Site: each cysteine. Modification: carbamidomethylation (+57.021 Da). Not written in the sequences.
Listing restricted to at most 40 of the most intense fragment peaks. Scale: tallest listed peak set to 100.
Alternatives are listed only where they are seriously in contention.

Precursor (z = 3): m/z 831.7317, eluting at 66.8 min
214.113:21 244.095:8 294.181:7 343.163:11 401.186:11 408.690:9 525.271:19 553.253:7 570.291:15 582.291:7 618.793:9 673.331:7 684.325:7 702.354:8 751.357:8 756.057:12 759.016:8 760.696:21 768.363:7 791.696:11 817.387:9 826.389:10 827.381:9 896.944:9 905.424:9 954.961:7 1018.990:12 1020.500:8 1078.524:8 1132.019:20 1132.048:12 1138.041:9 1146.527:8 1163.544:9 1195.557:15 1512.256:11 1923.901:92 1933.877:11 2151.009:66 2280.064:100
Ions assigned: y2 = 294.18 | y10 = 1163.54 | y16 2+ = 905.42 | y17 = 1923.90 | y18 2+ = 1018.99 | y19 = 2151.01 | y20 = 2280.06 | y20 3+ = 760.70 | b3 = 343.16 | b5 = 570.29 | b6 = 684.33 | b15 2+ = 827.38 | y10-NH3 = 1146.53 | y20-NH3 2+ = 1132.02 | b5-NH3 = 553.25
Best candidate: NVENINNGLYQAGEHFQGVDFK 90%
Molecular formula: C110H161N31O36
Monoisotopic mass: 2492.1721 Da
Precursor error: +0.5 ppm
Bonds covered: 8 of 21
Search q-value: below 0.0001
Taxon: Flavobacterium johnsoniae
Neutral mass: 2492.173 Da
Order not shown by the fragments: N1-V2, N7-A12, G13-H15, F16-D20, F21-K22

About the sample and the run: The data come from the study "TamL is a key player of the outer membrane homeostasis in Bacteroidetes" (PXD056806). In terms of species, the sample is from Flavobacterium johnsoniae. Conditions of this sample: medium: CYE medium. Protease used: trypsin. The data come from timsTOF Pro.